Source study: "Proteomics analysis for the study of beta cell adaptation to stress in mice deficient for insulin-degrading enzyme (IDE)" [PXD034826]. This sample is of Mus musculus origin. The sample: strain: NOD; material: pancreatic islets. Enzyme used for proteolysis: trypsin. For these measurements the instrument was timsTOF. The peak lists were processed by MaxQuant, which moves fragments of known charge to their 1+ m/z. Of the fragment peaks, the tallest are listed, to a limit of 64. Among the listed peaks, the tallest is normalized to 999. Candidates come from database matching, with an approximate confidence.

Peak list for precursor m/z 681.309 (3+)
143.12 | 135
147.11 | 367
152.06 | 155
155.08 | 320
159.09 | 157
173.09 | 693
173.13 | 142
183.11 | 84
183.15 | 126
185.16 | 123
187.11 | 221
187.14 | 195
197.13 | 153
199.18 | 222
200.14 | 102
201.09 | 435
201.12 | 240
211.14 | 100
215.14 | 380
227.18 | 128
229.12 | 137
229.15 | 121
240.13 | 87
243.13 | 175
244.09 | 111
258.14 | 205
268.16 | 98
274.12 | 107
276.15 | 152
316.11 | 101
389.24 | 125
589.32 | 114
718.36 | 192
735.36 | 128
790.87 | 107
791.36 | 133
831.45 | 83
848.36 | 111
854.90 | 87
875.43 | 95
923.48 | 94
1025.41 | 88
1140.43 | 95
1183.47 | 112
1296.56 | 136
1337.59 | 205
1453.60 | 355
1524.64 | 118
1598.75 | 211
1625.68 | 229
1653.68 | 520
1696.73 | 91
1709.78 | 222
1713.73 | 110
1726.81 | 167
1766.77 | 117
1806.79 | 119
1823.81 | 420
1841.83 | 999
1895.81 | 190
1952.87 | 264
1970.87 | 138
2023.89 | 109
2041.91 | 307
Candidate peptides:
  AEDQELESLSAIEAELEK with a calcium ion in place of two protons (+37.947 Da); the site is not settled (prob. 0.90)
Measured neutral mass: 2040.905 Da
Peak annotations: y1 (147.11); a2 (173.09); int SL-CO (173.13); int SL-H2O (183.11); b2 (201.09); int SL (201.12); int EL-CO (215.14); int EL (243.13); int DQ (244.09); y2-H2O (258.14); y2 (276.15); b3 (316.11); y3 (389.24); y5 (589.32); y6 (718.36); y13^2 (735.36); y14-H2O^2 (790.87); y14-NH3^2 (791.36); y7 (831.45); y15-H2O^2 (854.90); b10 (1140.43); b13 (1453.60); b14 (1524.64); y14 (1598.75); a15 (1625.68); b15 (1653.68); y15-NH3 (1709.78); y15 (1726.81); b16 (1766.77); y16-H2O (1823.81); y16 (1841.83); b17 (1895.81); y17-H2O (1952.87); y17 (1970.87); p (2041.91)